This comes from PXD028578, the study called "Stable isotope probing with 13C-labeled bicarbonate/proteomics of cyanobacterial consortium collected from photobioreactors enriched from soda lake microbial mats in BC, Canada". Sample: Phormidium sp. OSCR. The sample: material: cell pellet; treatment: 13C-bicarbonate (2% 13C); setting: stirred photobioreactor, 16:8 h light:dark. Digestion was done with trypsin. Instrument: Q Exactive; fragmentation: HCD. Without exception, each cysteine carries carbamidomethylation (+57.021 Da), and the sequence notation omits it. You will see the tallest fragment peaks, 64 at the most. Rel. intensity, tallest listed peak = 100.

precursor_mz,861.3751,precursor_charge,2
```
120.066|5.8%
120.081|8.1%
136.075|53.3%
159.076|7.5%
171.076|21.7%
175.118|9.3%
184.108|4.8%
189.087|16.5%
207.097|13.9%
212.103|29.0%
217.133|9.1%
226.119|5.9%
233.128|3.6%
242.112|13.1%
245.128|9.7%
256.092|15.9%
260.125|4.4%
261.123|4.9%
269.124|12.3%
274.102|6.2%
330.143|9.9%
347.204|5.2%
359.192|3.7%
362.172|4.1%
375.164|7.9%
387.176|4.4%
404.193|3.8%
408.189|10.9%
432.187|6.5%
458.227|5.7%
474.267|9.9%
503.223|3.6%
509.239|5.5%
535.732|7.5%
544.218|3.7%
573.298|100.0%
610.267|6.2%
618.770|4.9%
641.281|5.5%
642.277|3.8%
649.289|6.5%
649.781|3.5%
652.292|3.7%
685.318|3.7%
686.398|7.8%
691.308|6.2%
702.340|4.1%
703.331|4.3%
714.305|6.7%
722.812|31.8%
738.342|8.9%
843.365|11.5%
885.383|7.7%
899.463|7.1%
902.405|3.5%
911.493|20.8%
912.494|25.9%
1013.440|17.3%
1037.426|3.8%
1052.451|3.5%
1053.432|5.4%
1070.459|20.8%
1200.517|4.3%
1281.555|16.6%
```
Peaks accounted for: y1+ at 120.066, Imm-F at 120.081, Imm-Y at 136.075, y2-H2O+ at 189.087, y2+ at 207.097, a2+ at 217.133, b2+ at 245.128, y3-H2O+ at 260.125, internal GPN at 269.124, internal PYT at 362.172, internal PNY at 375.164, b3+ at 408.189, internal GPNY at 432.187, b4+ at 509.239, y6+ at 652.292, y7-H2O+ at 691.308, b6+ at 738.342, b7+ at 885.383, b8+ at 1013.440, b9-H2O+ at 1052.451, b9-NH3+ at 1053.432, b9+ at 1070.459, b11+ at 1281.555
Peptide: FPYTTQM[Oxidation]QGPNYAST (prob. 0.99)
Calculated monoisotopic mass: 1720.7403 Da
Explained intensity: 37%
Observed mass: 1720.736 Da
Order not shown by the fragments: F1-P2, T5-Q6, P10-N11, Y12-A13